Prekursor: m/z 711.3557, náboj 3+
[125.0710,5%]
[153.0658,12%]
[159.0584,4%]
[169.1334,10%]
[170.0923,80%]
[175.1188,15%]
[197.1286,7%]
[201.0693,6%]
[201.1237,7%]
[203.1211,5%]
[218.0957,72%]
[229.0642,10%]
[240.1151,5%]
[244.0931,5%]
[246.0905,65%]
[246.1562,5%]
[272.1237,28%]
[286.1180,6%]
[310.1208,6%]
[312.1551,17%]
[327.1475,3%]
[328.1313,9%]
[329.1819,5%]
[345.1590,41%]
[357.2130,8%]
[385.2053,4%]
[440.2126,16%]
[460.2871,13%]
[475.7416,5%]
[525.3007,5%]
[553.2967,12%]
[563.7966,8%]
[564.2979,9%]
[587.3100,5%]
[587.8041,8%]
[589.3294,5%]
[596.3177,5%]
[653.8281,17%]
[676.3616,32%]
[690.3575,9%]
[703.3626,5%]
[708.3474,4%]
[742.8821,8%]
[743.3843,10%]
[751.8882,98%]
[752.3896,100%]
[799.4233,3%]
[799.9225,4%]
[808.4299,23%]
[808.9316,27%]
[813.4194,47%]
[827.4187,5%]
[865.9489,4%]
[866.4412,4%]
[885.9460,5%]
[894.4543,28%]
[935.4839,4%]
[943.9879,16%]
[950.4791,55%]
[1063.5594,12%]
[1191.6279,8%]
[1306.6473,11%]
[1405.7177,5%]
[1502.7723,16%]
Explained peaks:
169.1334	internal PV-CO
175.1188	y1
197.1286	internal PV
218.0957	a2
229.0642	b2-NH3
244.0931	internal DQ
246.0905	b2
246.1562	y2
272.1237	internal VGD
312.1551	internal PVD
327.1475	b3-H2O
328.1313	b3-NH3
345.1590	b3
385.2053	internal VGDI
440.2126	internal PVDQ
460.2871	y4
475.7416	y8^2+
553.2967	internal PVDQI
587.3100	y10-H2O^2+
587.8041	y10-NH3^2+
589.3294	y5
596.3177	y10^2+
653.8281	y11^2+
676.3616	y6
690.3575	internal PVDQIH
703.3626	y12^2+
742.8821	y13-H2O^2+
743.3843	y13-H2O^2+ M+1
751.8882	y13^2+
752.3896	y13^2+ M+1
799.4233	y14-H2O^2+
799.9225	y14-NH3^2+
808.4299	y14^2+
808.9316	y14^2+ M+1
813.4194	y7
865.9489	y15^2+
866.4412	y15^2+ M+1
885.9460	y16-NH3^2+
894.4543	y16^2+
935.4839	y17-NH3^2+
950.4791	y8
1063.5594	y9
1191.6279	y10
1306.6473	y11
1405.7177	y12
1502.7723	y13
Top candidate: NMVGDIPVDQIHHSETLAR
Posterior probability: 99%
Other candidates: n/a
Molecular formula: C90H146N28O30S; Calculated monoisotopic mass: 2131.0480 Da; Explained intensity: 82%; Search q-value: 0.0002; Order taken from the database: N1-M2, T16-L17

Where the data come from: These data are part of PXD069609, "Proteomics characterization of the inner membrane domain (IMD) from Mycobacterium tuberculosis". Source species: Mycobacterium tuberculosis TBR27. Recorded for this sample: material: inner membrane domain fraction; medium: Middlebrook 7H9 with OADC. The digest was prepared with trypsin. The peptides were measured on Q Exactive.